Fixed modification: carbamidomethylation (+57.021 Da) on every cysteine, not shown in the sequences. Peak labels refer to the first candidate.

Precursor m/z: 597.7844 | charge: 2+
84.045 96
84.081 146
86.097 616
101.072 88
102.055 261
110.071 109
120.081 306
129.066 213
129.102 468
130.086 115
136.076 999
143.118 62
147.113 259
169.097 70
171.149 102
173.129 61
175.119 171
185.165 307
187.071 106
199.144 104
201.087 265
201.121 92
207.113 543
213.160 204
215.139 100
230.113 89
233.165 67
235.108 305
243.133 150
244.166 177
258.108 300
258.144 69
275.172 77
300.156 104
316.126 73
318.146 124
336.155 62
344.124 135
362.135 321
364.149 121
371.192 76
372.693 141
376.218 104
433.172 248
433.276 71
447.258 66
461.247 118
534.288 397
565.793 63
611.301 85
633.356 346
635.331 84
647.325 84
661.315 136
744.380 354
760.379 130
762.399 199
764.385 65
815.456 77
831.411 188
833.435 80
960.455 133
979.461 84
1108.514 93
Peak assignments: 147.113 y1, 275.172 y2, 376.218 y3, 447.258 y4, 534.288 y5, 633.356 y6, 762.399 y7, 833.435 y8, 362.135 b3, 433.172 b4, 129.102 y1-H2O, 130.086 y1-NH3, 258.144 y2-NH3, 344.124 b3-H2O, 84.045 a1, 300.156 internal AEV, 364.149 internal YAE, 84.081 immonium K-NH3, 101.072 immonium Q, 102.055 immonium E, 136.076 immonium Y
Likeliest peptide: [Gln->pyro-Glu]-QSYAEVSATQK (confidence 99%)
Mods: cyclisation to pyroglutamate on the N-terminus
Chemical formula: C51H79N13O20
Calculated mass: 1193.5564 Da
Mass error: -1.8 ppm
Share of listed intensity explained: 41%
Observed mass: 1193.554 Da
Order taken from the database: Q1-Y3

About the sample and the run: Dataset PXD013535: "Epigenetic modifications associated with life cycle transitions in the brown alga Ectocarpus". organism=Ectocarpus siliculosus. Protein digestion was performed with trypsin. The peptide ions were fragmented by HCD; the mass spectrometer was Q Exactive HF-X.